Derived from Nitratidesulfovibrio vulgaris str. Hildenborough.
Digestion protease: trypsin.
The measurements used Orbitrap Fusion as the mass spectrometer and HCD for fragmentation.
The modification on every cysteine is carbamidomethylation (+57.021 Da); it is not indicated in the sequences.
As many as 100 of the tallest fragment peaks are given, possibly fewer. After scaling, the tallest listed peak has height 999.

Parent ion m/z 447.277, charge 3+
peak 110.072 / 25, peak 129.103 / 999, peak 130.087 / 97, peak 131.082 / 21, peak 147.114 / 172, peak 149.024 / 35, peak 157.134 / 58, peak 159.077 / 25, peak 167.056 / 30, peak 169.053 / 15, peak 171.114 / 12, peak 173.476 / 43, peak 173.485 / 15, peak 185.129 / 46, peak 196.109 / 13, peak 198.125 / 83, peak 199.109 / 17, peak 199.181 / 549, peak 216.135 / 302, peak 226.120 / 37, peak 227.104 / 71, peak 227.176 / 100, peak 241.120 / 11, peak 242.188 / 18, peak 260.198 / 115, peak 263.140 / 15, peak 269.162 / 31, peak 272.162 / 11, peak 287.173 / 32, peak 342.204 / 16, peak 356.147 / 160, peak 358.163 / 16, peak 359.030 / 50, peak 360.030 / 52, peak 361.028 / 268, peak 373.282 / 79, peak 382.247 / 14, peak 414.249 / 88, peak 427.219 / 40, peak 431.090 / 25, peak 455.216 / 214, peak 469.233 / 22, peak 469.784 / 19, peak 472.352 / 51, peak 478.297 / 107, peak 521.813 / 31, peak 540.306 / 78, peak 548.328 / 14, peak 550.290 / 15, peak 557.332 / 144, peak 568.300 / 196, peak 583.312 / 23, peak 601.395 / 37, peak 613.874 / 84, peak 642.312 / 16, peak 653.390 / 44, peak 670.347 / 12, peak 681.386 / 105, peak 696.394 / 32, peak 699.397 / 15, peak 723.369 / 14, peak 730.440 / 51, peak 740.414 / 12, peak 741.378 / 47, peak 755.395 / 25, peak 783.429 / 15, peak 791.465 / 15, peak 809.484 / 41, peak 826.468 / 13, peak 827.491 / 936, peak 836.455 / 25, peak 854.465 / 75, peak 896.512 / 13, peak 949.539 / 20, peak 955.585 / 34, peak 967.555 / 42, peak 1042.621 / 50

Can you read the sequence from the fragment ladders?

Precursor m/z 447.277, charge 3+, neutral mass 1338.809 Da.

Here is the y series, read from the C-terminus and starting from water plus a proton (19.018):
y1 147.114: +128.096 = K
y2 260.198: +113.084 = L/I
y3 373.282: +113.084 = L/I
y4 472.352: +99.070 = V
y5 601.395: +129.043 = E
y6 730.440: +129.045 = E
y7 827.491: +97.051 = P
y8 955.585: +128.094 = K
y9 1042.621: +87.036 = S
Interval from the last y ion to the full peptide (MH+): 297.20 = a gap (residues unknown)

Take a proton (1.007) as the start and read the b series from the N-terminus:
b2 227.176: +226.169 = maybe L/I + L/I
b(n) 967.555: +740.379 = a gap (residues unknown)
What remains between the final b ion and the whole peptide (MH+, less water)? 354.25 = a gap (residues unknown)

The complement of y 1042.621 lies 71.03 from b 227.176: A

The steps fix <226.169>ASKPEEVLLK, where a mass stands for residues that they leave open. L stands for leucine or isoleucine, which have the same mass.

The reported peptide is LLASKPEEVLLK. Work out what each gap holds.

226.169 Da is LL, whose residues add up to 226.168.
Peptide mass: 1338.812 Da (calculated).

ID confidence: very strong
Peaks accounted for:
ion	m/z
y1-H2O	129.103
y1-NH3	130.087
internal-AS-CO	131.082
y1	147.114
internal-LA-CO	157.134
internal-AS	159.077
internal-LA	185.129
internal-SK-H2O	198.125
internal-PE-CO	199.109
a2	199.181
internal-SK	216.135
internal-PE	227.104
b2	227.176
y2-H2O	242.188
y2	260.198
internal-ASK-H2O	269.162
internal-LAS	272.162
internal-ASK	287.173
internal-EVL	342.204
internal-PEE	356.147
internal-EEV	358.163
y3	373.282
y7++	414.249
internal-PEEV	455.216
y8-NH3++	469.784
y4	472.352
y8++	478.297
y9++	521.813
y10-H2O++	548.328
y10++	557.332
internal-PEEVL	568.300
y5	601.395
y11++	613.874
internal-PEEVLL	681.386
y6	730.440
y7-H2O	809.484
y7	827.491
b9-H2O	949.539
y8	955.585
b9	967.555
y9	1042.621